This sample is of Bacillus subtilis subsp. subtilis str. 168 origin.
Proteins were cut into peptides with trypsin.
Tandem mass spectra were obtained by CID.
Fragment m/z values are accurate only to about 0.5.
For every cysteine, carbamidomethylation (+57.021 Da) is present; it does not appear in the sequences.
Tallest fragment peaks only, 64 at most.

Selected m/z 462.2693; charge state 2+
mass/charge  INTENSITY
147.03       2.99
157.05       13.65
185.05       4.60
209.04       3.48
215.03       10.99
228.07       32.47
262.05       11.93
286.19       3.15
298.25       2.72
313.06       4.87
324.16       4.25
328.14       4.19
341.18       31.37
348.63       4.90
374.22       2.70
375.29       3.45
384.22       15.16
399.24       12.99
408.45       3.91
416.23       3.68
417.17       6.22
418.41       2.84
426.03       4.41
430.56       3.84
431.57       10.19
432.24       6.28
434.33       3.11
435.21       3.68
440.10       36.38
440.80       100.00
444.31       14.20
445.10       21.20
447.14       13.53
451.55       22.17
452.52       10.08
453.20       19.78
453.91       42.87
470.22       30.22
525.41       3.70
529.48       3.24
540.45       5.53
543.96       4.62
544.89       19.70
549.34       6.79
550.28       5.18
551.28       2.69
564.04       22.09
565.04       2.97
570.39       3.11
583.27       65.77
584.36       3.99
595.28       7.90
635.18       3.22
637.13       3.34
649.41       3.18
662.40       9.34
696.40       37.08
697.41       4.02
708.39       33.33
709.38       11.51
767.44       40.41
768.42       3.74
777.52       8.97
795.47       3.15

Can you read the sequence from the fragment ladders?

A neutral mass of 922.524 Da follows from the precursor at m/z 462.2693 with charge 2+.

Beginning at water plus a proton (19.018), read the y ions from the C-terminus:
y1 147.03: +128.01 = K/Q
y2 262.05: +115.02 = D
y3 399.24: +137.19 = H
y4 470.22: +70.98 = A
y5 583.27: +113.05 = L/I
y6 696.40: +113.13 = L/I
y7 767.44: +71.04 = A
Between the last y ion and the whole peptide (MH+): 156.09 = a mass that would fit R, or G + V

b series, read from the N-terminus, starting from a proton (1.007):
b ion 157.05: +156.04 = a mass that would fit R, or G + V
b ion 228.07: +71.02 = A
b ion 341.18: +113.11 = L/I
b ion 525.41: +184.23 = a mass that would fit A + L/I, or P + S
b ion 662.40: +136.99 = H
b ion 777.52: +115.12 = D
From: last b ion; to: whole peptide (MH+ - H2O); difference: 128.00 = K/Q

What the steps support is [156.04]ALLAHD(K/Q); they leave the rest open. L is written for L/I.

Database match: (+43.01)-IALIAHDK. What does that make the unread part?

- (+43.01)-I: calculated 156.090, observed 156.04
Peptide mass: 922.524 Da (calculated).

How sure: 0.85
Marked peaks:
- 147.03: y1
- 262.05: y2
- 399.24: y3
- 470.22: y4
- 583.27: y5
- 696.40: y6
- 348.63: y6^2+
- 767.44: y7
- 384.22: y7^2+
- 157.05: b1
- 228.07: b2
- 341.18: b3
- 525.41: b5
- 662.40: b6
- 777.52: b7
- 584.36: y5 M+1
- 697.41: y6 M+1
- 768.42: y7 M+1